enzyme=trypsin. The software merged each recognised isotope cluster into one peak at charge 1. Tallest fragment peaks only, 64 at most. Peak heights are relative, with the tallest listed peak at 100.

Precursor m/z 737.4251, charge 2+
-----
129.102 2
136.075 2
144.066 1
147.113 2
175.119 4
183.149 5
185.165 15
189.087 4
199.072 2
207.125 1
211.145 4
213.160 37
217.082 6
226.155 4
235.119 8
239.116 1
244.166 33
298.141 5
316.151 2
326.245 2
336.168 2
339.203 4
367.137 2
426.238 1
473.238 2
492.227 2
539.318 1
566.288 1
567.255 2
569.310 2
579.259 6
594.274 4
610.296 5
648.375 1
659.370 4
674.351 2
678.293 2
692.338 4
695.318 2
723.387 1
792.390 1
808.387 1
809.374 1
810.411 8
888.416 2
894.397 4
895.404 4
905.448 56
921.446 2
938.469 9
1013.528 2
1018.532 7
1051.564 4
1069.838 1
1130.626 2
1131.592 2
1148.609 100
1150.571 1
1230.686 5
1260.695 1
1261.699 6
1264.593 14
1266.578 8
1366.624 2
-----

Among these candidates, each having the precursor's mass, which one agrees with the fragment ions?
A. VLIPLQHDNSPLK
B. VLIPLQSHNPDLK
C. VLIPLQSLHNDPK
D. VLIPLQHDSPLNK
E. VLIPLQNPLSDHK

Answer: C
Totals of matched b and y ions: 8 for A, 9 for B, 13 for C, 8 for D and 8 for E.

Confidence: 99%
Assignments: y10 1148.609 | b2 213.160 | y2 244.166 | a2 185.165 | y8 938.469 | y7 810.411 | y11 1261.699 | b11 1230.686 | int(IP-CO) 183.149 | y5 610.296 | int(IP) 211.145 | y2-H2O 226.155 | int(PLQ) 339.203 | y9 1051.564 | y8-NH3 921.446 | y4 473.238 | b3 326.245 | y10-NH3 1131.592 | y1-H2O 129.102 | y1 147.113 | int(HND) 367.137 | int(PLQS) 426.238 | y6 723.387 | int(PLQSL) 539.318 | y10-NH3 2+ 566.288